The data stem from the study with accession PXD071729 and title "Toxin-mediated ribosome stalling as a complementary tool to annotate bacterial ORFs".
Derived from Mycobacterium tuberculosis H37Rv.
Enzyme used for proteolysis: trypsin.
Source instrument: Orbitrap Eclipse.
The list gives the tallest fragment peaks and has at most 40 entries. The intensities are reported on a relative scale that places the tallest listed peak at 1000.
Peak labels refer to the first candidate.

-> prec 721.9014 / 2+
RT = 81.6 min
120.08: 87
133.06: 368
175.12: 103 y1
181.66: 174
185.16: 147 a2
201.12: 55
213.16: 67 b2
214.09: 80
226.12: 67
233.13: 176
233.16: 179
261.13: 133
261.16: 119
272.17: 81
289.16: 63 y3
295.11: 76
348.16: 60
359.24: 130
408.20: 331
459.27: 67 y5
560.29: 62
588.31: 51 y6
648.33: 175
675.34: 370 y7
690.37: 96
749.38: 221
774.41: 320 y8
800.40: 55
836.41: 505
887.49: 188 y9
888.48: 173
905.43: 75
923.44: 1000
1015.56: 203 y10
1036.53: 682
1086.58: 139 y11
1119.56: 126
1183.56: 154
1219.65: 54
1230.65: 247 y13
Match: VLGSAQLVSEAVGGR 99%
Modifications: none
Calculated monoisotopic mass: 1441.7889 Da
Precursor error: -0.4 ppm
Explained intensity: 26%
Cleavages seen: 10 of 14
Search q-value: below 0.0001
Protein match: Bifunctional oligoribonuclease and PAP phosphatase NrnA (nrnA, P71615)
Protein positions: 228-242
Organism: Mycobacterium tuberculosis
Measured neutral mass: 1441.788 Da
Probable co-eluting peptide: LFM[+15.9949]LSSTSSDALR (2+, m/z 722.36): 261.16: b2; 359.24: y3; 408.20: b3; 648.33: y6; 749.38: y7; 836.41: y8; 923.44: y9; 1036.53: y10; 1183.56: y11